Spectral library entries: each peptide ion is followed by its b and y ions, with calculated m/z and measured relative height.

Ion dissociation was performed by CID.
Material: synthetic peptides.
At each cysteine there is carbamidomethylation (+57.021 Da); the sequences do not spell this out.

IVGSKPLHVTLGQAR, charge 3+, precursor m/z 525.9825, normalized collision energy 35
175.119	4	y1
213.160	74	b2
216.122	2	y4^2
243.158	3	b5^2
246.156	3	y2
270.181	7	b3
323.188	4	y6^2
348.226	3	b7^2
357.213	6	b4
372.722	14	y7^2
374.215	12	y3
416.756	97	b8^2
431.236	100	y4
441.251	26	y8^2
466.290	104	b9^2
485.308	10	b5
497.793	20	y9^2
516.814	119	b10^2
544.320	65	y5
546.320	38	y10^2
573.356	31	b11^2
582.361	5	b6
601.866	9	b12^2
610.367	33	y11^2
645.368	216	y6
653.883	24	y12^2
665.896	14	b13^2
682.394	999	y13^2
695.445	12	b7
701.414	13	b14^2
731.928	105	y14^2
744.436	71	y7
832.504	27	b8
881.495	7	y8
931.572	2	b9
994.579	1	y9
1032.620	1	b10
1091.632	12	y10
1219.727	1	y11

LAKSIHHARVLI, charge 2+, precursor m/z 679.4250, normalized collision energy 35
245.186	6	y2
313.223	22	b3
325.703	1	b6^2
344.254	2	y3
354.729	11	y6^2
394.232	9	b7^2
400.255	54	b4
423.259	16	y7^2
500.355	90	y4
507.801	127	b9^2
513.340	94	b5
523.317	93	y9^2
557.336	215	b10^2
571.393	189	y5
587.364	225	y10^2
613.878	999	b11^2
622.883	311	y11^2
650.398	207	b6
708.452	351	y6
787.457	103	b7
845.510	449	y7
858.494	65	b8
958.594	127	y8
1014.596	23	b9
1045.626	235	y9
1113.664	11	b10
1173.721	14	y10
1226.748	1	b11
1244.759	4	y11

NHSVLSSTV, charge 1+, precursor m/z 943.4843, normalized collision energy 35
339.141	62	b3
393.198	41	y4
438.210	272	b4
506.282	79	y5
551.294	583	b5
605.350	39	y6
638.326	424	b6
692.383	77	y7
725.358	263	b7
826.405	999	b8
829.441	103	y8

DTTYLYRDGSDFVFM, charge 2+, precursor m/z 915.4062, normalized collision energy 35
297.127	285	y2
318.130	3	b3
396.195	47	y3
457.224	2	b7^2
481.193	15	b4
537.240	8	y9^2
543.249	46	b9^2
543.264	46	y4
586.765	4	b10^2
594.277	47	b5
644.278	27	b11^2
658.291	17	y5
675.313	4	y11^2
717.812	238	b12^2
745.323	36	y6
757.340	63	b6
767.346	414	b13^2
802.344	31	y7
807.369	30	y13^2
840.881	999	b14^2
917.371	1	y8
1028.468	69	b8
1073.472	150	y9
1085.490	75	b9
1172.522	114	b10
1236.535	156	y10
1287.549	179	b11
1349.620	55	y11
1434.617	218	b12
1512.683	14	y12
1533.686	999	b13
1613.730	1	y13
1680.754	8	b14